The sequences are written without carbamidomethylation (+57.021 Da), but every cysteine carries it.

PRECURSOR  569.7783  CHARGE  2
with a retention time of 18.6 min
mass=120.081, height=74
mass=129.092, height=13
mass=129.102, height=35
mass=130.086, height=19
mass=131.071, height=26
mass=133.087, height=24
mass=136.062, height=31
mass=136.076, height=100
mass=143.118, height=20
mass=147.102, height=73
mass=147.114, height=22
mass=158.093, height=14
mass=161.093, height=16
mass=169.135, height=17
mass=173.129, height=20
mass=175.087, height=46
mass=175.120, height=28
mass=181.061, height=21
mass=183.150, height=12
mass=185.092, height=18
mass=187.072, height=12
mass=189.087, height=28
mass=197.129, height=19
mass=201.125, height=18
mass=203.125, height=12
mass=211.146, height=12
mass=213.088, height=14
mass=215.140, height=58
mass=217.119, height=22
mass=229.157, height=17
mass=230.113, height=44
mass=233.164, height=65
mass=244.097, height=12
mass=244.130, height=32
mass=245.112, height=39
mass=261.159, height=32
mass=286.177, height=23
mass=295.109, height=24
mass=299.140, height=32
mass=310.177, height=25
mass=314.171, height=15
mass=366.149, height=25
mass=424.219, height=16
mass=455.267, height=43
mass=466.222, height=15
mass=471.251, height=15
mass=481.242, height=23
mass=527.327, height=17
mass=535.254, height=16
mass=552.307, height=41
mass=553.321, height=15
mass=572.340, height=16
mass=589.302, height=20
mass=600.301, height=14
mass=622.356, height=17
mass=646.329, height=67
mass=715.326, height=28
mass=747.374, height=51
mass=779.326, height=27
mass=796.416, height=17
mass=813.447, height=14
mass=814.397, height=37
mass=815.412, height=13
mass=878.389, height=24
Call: IFVDEGPSM(ox)K
How sure: 35%
Also possible: other (65%)
Precursor neutral mass: 1137.542 Da
Peak annotations: 120.081 Imm-F, 129.102 y1-18, 130.086 y1-17, 147.114 y1, 233.164 a2, 261.159 b2, 535.254 y5, 600.301 y6-64, 715.326 y7-64, 779.326 y7, 814.397 y8-64, 878.389 y8

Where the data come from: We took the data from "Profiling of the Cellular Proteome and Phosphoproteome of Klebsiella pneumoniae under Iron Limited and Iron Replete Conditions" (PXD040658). Sampled organism(s): Escherichia coli. Sample conditions: strain: ATCC 700721; material: cells; treatment: iron replete (10 µM FeSO4); medium: M9 minimal medium; extract: phosphopeptide enrichment (TiO2). enzyme=trypsin. Acquisition: HCD on Orbitrap Exploris 240.